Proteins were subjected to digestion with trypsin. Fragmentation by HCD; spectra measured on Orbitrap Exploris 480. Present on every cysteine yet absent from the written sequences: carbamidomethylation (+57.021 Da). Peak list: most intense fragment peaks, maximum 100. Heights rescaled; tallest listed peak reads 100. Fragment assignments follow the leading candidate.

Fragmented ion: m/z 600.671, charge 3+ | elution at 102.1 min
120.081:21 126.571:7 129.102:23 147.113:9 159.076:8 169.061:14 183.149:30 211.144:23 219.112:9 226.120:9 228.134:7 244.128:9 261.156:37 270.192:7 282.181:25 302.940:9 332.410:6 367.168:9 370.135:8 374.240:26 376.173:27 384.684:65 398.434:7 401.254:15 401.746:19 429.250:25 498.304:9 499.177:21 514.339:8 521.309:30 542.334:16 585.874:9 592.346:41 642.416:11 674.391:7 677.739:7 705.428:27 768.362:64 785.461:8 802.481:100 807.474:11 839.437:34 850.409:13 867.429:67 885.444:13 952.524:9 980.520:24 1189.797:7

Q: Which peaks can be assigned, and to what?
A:
- imm F, 120.081
- y1-H2O, 129.102
- y1, 147.113
- a2, 159.076
- b2-H2O, 169.061
- int(LP-CO), 183.149
- int(LP), 211.144
- int(AF), 219.112
- int(LN), 228.134
- y2-NH3, 244.128
- y2, 261.156
- int(LR), 270.192
- int(PLA), 282.181
- b4-H2O, 370.135
- y3, 374.240
- b7-H2O²⁺, 384.684
- y7²⁺, 401.746
- int(PLAF), 429.250
- int(ELRV), 498.304
- b5-H2O, 499.177
- y4, 521.309
- int(PLAFL), 542.334
- y10²⁺, 585.874
- y5, 592.346
- y11²⁺, 642.416
- y6, 705.428
- b7-H2O, 768.362
- y7-NH3, 785.461
- y7, 802.481
- y14²⁺, 807.474
- b8-H2O, 867.429
- b8, 885.444
- b9-H2O, 980.520

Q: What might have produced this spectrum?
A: EGSNELRVLPLAFLNK (near certain)

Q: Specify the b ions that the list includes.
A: b8.

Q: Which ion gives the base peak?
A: The m/z 802.481 peak is y7, meaning the last 7 residues (PLAFLNK), charge 1+.